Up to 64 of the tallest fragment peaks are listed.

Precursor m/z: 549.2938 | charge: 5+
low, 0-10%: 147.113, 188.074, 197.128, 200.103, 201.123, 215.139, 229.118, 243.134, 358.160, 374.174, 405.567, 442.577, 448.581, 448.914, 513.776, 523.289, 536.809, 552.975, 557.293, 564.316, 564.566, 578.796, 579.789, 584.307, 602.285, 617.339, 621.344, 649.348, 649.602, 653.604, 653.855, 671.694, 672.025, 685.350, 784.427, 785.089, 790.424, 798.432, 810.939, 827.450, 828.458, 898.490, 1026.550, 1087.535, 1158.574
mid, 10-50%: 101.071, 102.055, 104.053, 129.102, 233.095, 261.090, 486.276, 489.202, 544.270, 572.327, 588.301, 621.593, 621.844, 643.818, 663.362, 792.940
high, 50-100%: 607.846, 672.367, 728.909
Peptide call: MEIDLKDLEAQIEAANKARDEVIK - 99%
Modified residues: none | Monoisotopic mass: 2741.4269 Da | Mass error: +2.1 ppm | Explained intensity: 77% | Protein match: Myosin-10 (MYH10, P35580) | Position in protein: 1622-1645 | Protein's organism: Homo sapiens | Observed mass: 2741.433 Da
Fragment ions: y1 (147.113) | y9++ (536.809) | y10++ (572.327) | y11++ (607.846) | y11+++ (405.567) | y12++ (672.367) | y12+++ (448.581) | y13++ (728.909) | y13+++ (486.276) | y14++ (792.940) | y15++ (828.458) | y18+++ (671.694) | y21+++ (790.424) | b2 (261.090) | b3 (374.174) | b4 (489.202) | b5 (602.285) | b9 (1087.535) | b9++ (544.270) | b10 (1158.574) | b10++ (579.789) | b11++ (643.818) | y1-H2O (129.102) | y12-H2O++ (663.362) | y14-NH3++ (784.427) | a2 (233.095) | int(AQ) (200.103) | int(ID-CO) (201.123) | int(EI-CO) (215.139) | int(ID) (229.118) | int(EI) (243.134) | int(EID) (358.160) | immonium Q (101.071) | immonium E (102.055) | immonium M (104.053) | y12+++ iso1 (448.914) | y18+++ iso1 (672.025)

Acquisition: The sample originates from Homo sapiens. Experimental condition: clinical group: histologically normal; time: fetal; material: ovary; extract: basic reversed-phase peptide fractionation; method: basic reversed-phase fractionation, LTQ Orbitrap Velos; fraction: 20. For digestion, trypsin was used. The experiment used HCD for fragmentation.